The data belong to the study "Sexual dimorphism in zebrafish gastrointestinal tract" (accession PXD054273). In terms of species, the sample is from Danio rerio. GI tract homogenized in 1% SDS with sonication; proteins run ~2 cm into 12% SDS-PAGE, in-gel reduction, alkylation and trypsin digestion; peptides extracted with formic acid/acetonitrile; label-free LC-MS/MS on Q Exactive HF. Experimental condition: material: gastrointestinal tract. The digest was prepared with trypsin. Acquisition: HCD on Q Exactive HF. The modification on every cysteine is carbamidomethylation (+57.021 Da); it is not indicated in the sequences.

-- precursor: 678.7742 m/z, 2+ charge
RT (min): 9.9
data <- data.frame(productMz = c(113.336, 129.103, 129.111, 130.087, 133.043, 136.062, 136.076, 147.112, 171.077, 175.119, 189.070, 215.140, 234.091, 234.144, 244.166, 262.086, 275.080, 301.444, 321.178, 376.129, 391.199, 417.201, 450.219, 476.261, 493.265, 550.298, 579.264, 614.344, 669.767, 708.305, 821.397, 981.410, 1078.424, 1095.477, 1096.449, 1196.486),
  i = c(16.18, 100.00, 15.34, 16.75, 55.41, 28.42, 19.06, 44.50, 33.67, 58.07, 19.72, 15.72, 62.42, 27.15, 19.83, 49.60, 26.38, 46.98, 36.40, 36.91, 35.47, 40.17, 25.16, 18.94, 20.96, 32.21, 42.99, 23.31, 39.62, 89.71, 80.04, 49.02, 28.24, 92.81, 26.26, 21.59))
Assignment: CTNCIEEESSK, 0.99
Modifications: only the fixed ones; Molecular formula: C51H85N15O24S2; Bonds covered: 9 of 10; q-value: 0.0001; Order not shown by the fragments: C1-T2
Peak identities:
m/z 147.11: y1
m/z 234.14: y2
m/z 321.18: y3
m/z 450.22: y4
m/z 579.26: y5
m/z 708.31: y6
m/z 821.40: y7
m/z 981.41: y8
m/z 1095.48: y9
m/z 262.09: b2
m/z 376.13: b3
m/z 129.10: y1-H2O
m/z 130.09: y1-NH3
m/z 1078.42: y9-NH3
m/z 133.04: a1
m/z 234.09: a2
m/z 669.77: parent-H2O++
m/z 275.08: internal NC